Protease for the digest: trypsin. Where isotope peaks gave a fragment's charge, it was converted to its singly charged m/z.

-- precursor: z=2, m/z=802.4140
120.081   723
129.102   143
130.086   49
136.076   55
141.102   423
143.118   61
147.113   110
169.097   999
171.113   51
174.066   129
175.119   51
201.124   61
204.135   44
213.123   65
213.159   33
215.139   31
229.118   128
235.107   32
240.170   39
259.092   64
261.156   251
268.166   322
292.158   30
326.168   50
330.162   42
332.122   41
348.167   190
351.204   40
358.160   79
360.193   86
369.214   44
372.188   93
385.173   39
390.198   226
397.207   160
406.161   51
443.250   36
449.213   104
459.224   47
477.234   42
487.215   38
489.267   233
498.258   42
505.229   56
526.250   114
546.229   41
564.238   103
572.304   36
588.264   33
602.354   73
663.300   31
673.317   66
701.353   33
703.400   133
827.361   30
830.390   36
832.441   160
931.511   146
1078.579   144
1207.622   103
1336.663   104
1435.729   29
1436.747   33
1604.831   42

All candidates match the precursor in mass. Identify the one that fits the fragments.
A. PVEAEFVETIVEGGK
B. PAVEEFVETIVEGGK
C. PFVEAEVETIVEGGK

Result: B, PAVEEFVETIVEGGK.

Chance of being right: 0.99
Labelled peaks:
ion	m/z
b2	169.097
Imm-F	120.081
a2	141.102
b3	268.166
y3	261.156
y5	489.267
y4	390.198
y8	832.441
b4	397.207
y9	931.511
y10	1078.579
y1-H2O	129.102
y7	703.400
int VE	229.118
b5	526.250
y1	147.113
y12	1336.663
y11	1207.622
y4-H2O	372.188
int VEE	358.160
y6	602.354
b6	673.317
int EE	259.092
int AV-CO	143.118
int VE-CO	201.124
int VEEF	505.229
int EEF	406.161
int AV	171.113
y1-NH3	130.086
y2	204.135
a4	369.214
int FVET	477.234
a5	498.258
a3	240.170
int VETI	443.250
int IV	213.159
int TI	215.139
y13	1435.729